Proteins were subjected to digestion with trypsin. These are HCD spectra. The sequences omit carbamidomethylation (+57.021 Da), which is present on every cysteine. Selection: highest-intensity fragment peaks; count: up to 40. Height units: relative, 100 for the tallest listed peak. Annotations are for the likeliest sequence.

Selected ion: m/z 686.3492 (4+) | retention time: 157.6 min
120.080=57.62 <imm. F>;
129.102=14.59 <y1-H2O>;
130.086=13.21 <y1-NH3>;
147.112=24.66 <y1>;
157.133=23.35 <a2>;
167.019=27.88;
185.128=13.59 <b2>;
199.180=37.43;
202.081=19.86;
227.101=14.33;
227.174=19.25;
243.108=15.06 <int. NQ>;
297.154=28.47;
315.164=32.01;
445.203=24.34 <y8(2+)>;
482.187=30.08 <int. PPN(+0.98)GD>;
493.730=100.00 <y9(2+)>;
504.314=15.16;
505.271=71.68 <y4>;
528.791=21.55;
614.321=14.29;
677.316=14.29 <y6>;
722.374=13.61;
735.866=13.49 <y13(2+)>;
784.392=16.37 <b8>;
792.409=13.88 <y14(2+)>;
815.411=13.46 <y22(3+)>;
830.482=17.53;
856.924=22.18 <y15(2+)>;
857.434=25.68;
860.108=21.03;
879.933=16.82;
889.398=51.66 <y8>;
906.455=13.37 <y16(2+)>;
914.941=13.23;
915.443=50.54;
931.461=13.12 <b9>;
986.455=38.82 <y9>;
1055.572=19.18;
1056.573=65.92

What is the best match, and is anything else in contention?
AINQQTGAFVEISRQLPPN(+0.98)GDPNFK, secure

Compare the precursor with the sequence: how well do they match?
The deviation from the calculated m/z of 686.3516 is -3.5 ppm.

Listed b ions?
b2, b8 and b9.

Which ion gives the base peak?
Peak m/z 493.730 -> y9(2+): the last 9 residues (PPNGDPNFK), charge 2+.